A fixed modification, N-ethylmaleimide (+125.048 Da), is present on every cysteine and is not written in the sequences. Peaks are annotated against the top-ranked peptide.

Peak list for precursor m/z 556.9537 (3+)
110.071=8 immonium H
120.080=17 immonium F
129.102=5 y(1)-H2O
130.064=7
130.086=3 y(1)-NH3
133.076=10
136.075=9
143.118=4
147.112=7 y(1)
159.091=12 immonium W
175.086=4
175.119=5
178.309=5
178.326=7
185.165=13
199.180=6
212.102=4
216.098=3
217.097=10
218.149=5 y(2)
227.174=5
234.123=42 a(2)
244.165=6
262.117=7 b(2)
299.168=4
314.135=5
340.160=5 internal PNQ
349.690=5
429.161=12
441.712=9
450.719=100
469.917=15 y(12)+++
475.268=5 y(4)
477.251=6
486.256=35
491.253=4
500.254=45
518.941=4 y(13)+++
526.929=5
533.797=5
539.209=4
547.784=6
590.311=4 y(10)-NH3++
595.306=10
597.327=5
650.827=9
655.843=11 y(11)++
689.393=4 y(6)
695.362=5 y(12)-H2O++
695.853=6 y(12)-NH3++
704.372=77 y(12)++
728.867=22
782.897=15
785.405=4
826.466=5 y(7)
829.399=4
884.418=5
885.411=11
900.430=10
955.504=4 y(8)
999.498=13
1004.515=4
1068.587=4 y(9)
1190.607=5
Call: NFPNQIEHTIAWAK
Estimated probability: 0.99
Next best: none in contention
Modified residues: none
Precursor mass error: -1.6 ppm
Intensity explained: 36%
Neutral mass: 1667.839 Da

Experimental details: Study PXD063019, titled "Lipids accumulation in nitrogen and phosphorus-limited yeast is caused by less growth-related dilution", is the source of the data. The study's record names Yarrowia lipolytica and Rhodotorula toruloides. Conditions of this sample: strain: IFO0880; material: cells; method: label-free data-dependent acquisition, Orbitrap Fusion Lumos. Proteolysis: trypsin. Fragment ions were generated by HCD.